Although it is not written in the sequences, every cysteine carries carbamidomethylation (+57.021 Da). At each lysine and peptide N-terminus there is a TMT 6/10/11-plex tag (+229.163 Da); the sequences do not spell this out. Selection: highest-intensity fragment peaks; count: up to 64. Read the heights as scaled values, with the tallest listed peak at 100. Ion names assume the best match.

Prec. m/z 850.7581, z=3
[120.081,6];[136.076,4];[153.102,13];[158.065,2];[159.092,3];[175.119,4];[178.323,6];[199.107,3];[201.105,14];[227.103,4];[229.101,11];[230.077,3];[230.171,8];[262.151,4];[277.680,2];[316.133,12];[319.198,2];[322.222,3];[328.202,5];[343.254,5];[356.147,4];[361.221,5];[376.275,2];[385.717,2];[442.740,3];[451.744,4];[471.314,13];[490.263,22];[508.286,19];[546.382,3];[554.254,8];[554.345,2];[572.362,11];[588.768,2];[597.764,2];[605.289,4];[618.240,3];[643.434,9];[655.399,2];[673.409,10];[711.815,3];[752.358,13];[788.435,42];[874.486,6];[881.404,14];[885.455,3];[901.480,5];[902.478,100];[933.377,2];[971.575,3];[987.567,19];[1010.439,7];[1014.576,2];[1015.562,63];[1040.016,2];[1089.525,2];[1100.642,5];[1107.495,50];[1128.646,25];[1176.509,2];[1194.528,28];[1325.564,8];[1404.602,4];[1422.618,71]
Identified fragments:
175.119,y1 +R
262.151,y2 +S
361.221,y3 +V
490.263,y4 +E
605.289,y5 +D
752.358,y6 +F
881.404,y7 +E
1010.439,y8 +E
1107.495,y9 +P
554.254,y9++
1194.528,y10 +S
597.764,y10++
1325.564,y11 +M
1422.618,y12 +P
711.815,y12++
343.254,b1 +L
471.314,b2 +Q
572.362,b3 +T
673.409,b4 +T
788.435,b5 +D
902.478,b6 +N
1015.562,b7 +L
1128.646,b8 +L
1176.509,y10-H2O
588.768,y10-H2O++
1404.602,y12-H2O
554.345,b3-H2O
655.399,b4-H2O
885.455,b6-NH3
874.486,a6
987.567,a7
199.107,int(PE-CO)
201.105,int(PM-CO)
227.103,int(PE)
229.101,int(PM)
230.077,int(DN)
316.133,int(PMS)
356.147,int(PEE)
618.240,int(PEEFD)
120.081,immonium F
230.171,cleaved tag
Best candidate: LQTTDNLLPMSPEEFDEVSR, probability 99%
Monoisotopic mass: 2549.2522 Da | Precursor mass error: +0.1 ppm | Intensity explained: 86% | Cleavages seen: 19 of 19 | Protein match: Signal transducer and activator of transcription 1-alpha/beta (STAT1, P42224) | Position in protein: 717-736 | Organism: Homo sapiens | Observed mass: 2549.252 Da | Order not fixed by the main ion series: none

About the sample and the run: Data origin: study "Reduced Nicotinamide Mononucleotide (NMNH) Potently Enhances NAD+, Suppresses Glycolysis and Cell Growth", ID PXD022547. Sample origin: Homo sapiens. Experimental condition: material: cultured cells. The peptides result from digestion with trypsin. Instrument used: Orbitrap Fusion Lumos. Fragmentation used: HCD.